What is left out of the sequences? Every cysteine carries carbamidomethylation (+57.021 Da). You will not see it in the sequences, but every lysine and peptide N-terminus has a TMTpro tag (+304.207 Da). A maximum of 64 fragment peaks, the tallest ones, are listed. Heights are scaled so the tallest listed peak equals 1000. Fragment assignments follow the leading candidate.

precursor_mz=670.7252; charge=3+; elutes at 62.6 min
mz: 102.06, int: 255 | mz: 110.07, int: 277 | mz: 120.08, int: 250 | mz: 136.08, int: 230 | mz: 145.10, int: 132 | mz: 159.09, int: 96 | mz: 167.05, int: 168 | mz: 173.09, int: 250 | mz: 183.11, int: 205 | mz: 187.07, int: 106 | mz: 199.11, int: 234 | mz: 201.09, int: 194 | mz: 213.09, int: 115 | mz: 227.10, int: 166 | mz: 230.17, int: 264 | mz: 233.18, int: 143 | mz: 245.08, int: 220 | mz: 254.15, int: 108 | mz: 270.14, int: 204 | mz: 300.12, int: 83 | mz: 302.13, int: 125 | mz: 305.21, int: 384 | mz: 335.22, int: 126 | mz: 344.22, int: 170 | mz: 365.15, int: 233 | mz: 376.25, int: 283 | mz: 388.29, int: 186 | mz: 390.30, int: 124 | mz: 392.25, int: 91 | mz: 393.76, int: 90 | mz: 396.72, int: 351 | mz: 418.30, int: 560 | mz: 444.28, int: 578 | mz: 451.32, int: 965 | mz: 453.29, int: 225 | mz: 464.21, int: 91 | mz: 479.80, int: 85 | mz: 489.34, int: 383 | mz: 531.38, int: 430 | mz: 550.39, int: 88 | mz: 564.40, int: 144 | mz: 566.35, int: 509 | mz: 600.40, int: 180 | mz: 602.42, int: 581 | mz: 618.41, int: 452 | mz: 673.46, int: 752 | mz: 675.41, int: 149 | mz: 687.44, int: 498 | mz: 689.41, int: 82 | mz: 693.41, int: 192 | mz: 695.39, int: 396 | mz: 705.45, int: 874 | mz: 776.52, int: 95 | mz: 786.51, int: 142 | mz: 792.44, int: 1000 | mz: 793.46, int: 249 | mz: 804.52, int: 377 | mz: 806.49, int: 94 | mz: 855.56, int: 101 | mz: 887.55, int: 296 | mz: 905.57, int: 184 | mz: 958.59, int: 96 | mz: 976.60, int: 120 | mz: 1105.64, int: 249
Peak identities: 451.32 = y1 | 566.35 = y2 | 695.39 = y3 | 792.44 = y4 | 396.72 = y4++ | 418.30 = b1 | 531.38 = b2 | 618.41 = b3 | 705.45 = b4 | 804.52 = b5 | 905.57 = b6 | 976.60 = b7 | 1105.64 = b8 | 600.40 = b3-H2O | 687.44 = b4-H2O | 887.55 = b6-H2O | 958.59 = b7-H2O | 390.30 = a1 | 776.52 = a5 | 145.10 = internal TA-CO | 173.09 = internal TA | 199.11 = internal PE-CO | 201.09 = internal AE | 227.10 = internal PE | 245.08 = internal ED | 302.13 = internal TAE | 102.06 = immonium E | 305.21 = whole tag
What it could be: {"LLSSVTAELPEDK": "99%"}
Modified residues: only the fixed ones | Elemental formula: C77[13C]14H154N16[15N]4O29 | Calculated monoisotopic mass: 2009.1542 Da | Bonds covered: 12 of 12 | From protein: Queuine tRNA-ribosyltransferase accessory subunit 2 (QTRT2, Q9H974) | Species: Homo sapiens | Measured neutral mass: 2009.154 Da

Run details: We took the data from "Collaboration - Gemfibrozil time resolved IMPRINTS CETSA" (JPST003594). The sample under study is from Homo sapiens. Sample details: strain: PC3; fraction: 12. The proteins underwent trypsin digestion. Instrument and fragmentation method: Q Exactive, HCD.